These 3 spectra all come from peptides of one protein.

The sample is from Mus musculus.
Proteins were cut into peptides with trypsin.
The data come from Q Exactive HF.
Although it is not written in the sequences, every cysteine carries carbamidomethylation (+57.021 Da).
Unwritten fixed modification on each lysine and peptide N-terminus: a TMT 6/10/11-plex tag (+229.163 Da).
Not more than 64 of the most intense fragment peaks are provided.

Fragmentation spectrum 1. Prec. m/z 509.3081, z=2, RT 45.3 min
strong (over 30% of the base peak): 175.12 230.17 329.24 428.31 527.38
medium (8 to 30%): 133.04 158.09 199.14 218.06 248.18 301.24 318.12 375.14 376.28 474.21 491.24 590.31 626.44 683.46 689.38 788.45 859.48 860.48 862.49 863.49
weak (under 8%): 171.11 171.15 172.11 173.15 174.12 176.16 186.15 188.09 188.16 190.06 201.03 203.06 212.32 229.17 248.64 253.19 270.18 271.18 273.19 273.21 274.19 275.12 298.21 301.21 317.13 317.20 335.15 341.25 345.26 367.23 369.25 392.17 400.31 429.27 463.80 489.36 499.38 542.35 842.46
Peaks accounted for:
  175.12 y1+
  335.15 y2+
  392.17 y3+
  491.24 y4+
  590.31 y5+
  689.38 y6+
  329.24 b1+
  428.31 b2+
  527.38 b3+
  626.44 b4+
  683.46 b5+
  158.09 y1-NH3+
  318.12 y2-NH3+
  375.14 y3-NH3+
  474.21 y4-NH3+
  301.24 a1+
  400.31 a2+
  499.38 a3+
  171.15 internal VV-CO
  190.06 internal GC-CO
  199.14 internal VV
  218.06 internal GC
  298.21 internal VVV
  317.13 internal VGC
  133.04 imm(C(cam))
  230.17 intact tag
Peptide matches:
1. VVVVGCR (confidence 0.99)

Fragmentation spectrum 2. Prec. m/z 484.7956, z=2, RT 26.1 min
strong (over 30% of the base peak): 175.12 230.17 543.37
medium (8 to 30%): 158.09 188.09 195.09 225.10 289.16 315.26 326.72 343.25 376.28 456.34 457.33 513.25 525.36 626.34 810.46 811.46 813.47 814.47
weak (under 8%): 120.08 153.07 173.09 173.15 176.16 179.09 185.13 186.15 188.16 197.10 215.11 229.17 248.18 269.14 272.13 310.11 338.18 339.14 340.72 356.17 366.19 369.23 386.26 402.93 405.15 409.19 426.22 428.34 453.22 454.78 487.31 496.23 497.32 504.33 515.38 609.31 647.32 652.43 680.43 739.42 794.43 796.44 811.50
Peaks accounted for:
  175.12 y1+
  289.16 y3+
  426.22 y4+
  513.25 y5+
  626.34 y6+
  343.25 b1+
  456.34 b2+
  543.37 b3+
  680.43 b4+
  340.72 b4++
  369.23 b5++
  158.09 y1-NH3+
  215.11 y2-NH3+
  272.13 y3-NH3+
  409.19 y4-NH3+
  496.23 y5-NH3+
  609.31 y6-NH3+
  525.36 b3-H2O+
  315.26 a1+
  428.34 a2+
  515.38 a3+
  652.43 a4+
  338.18 internal LSH
  339.14 internal SHGG
  230.17 intact tag
Peptide matches:
1. LLSHGGR (confidence 0.99)

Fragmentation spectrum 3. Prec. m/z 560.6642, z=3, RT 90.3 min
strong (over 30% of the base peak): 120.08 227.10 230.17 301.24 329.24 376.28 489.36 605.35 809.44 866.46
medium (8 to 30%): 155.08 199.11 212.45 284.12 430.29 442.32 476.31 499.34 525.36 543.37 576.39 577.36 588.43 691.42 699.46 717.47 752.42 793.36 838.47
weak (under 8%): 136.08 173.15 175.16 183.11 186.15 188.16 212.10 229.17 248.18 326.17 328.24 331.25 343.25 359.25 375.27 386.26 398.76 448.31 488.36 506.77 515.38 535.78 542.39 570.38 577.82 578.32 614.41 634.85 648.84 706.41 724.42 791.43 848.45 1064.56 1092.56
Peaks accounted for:
  376.28 y1+
  489.36 y2+
  588.43 y3+
  717.47 y4+
  329.24 b1+
  476.31 b2+
  605.35 b3+
  752.42 b4+
  809.44 b5+
  866.46 b6+
  1092.56 b8+
  359.25 y1-NH3+
  699.46 y4-H2O+
  398.76 y5-H2O++
  791.43 b5-H2O+
  848.45 b6-H2O+
  301.24 a1+
  448.31 a2+
  577.36 a3+
  724.42 a4+
  838.47 a6+
  1064.56 a8+
  155.08 internal GP
  199.11 internal PE-CO
  212.10 internal GGP
  227.10 internal PE
  284.12 internal GPE
  326.17 internal PEV
  120.08 imm(F)
  230.17 intact tag
Peptide matches:
1. VFEFGGPEVLK (confidence 0.99)

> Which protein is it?
Quinone oxidoreductase (Cryz, P47199).

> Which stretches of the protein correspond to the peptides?
VFEFGGPEVLK (13-23), LLSHGGR (238-244), VVVVGCR (245-251).

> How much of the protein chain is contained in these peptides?
25 of the 331 residues, or 8%.